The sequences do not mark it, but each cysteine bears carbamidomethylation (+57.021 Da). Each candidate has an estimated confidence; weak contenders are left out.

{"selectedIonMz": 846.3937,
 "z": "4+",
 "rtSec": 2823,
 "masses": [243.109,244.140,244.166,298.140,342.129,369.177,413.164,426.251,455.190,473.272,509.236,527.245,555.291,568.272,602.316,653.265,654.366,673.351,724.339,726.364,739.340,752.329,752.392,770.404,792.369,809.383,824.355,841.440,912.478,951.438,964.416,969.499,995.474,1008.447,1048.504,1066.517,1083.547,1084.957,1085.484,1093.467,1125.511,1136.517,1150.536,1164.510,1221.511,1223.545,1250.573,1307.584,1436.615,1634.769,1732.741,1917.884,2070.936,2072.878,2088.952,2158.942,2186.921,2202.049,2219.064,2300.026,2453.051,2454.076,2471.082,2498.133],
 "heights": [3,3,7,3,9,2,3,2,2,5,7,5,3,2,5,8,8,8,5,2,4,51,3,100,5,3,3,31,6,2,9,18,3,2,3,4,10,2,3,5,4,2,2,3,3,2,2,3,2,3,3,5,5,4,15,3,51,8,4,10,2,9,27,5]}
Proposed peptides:
  RSS[Phospho]LEVPDEAGSSLSHPADGNLNGAAPAEAGTPK - 85%
  RS[Phospho]SLEVPDEAGSSLSHPADGNLNGAAPAEAGTPK - 10%
Localization is not certain.
Modified residues: phosphorylation on S3
Theoretical neutral mass: 3381.5474 Da
Mass error: -0.5 ppm
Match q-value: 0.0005
Species: Sordaria macrospora
Residues the ladder does not order: R1-S2, S3-E5, P7-D8, S12-H16, P17-D19, A30-T32, P33-K34
Annotated peaks (top candidate): 243.109 (int(NGA)), 244.140 (b2), 244.166 (y2), 298.140 (int(PAE)), 342.129 (int(PDE)), 369.177 (int(APAE)), 413.164 (int(PDEA)), 426.251 (b4-H3PO4), 455.190 (int(PADGN)), 473.272 (y5), 527.245 (int(PAEAGT)), 555.291 (b5-H3PO4), 568.272 (int(PADGNL)), 602.316 (y6), 653.265 (b5), 654.366 (b6-H3PO4), 673.351 (y7), 724.339 (a6), 752.329 (b6), 752.392 (y8-H2O), 770.404 (y8), 824.355 (b24³⁺), 841.440 (y9), 912.478 (y10), 964.416 (b8), 969.499 (y11), 995.474 (b9-H3PO4), 1008.447 (b19²⁺), 1066.517 (b10-H3PO4), 1083.547 (y12), 1084.957 (b21-H2O²⁺), 1093.467 (b9), 1164.510 (b10), 1221.511 (b11), 1307.584 (y28-NH3²⁺), 1634.769 (b16-H3PO4), 1732.741 (b16), 1917.884 (b19-H3PO4), 2072.878 (b20), 2088.952 (b21-H3PO4), 2158.942 (a21), 2186.921 (b21), 2202.049 (b22-H3PO4), 2219.064 (y24), 2300.026 (b22), 2453.051 (b24-H2O), 2454.076 (b24-NH3), 2471.082 (b24)

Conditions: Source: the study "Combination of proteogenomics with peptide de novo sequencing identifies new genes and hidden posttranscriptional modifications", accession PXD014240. The biological material was derived from Sordaria macrospora. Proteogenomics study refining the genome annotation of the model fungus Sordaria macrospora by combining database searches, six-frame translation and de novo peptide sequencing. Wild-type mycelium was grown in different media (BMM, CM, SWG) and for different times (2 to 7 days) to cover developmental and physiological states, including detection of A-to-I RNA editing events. Sample details: strain: R19027 (wild type); genotype: wild type; genome: PRJNA391581; material: mycelium; time: 7 days; medium: BMM liquid medium; method: trypsin digestion, pH 8. The sample was digested using trypsin.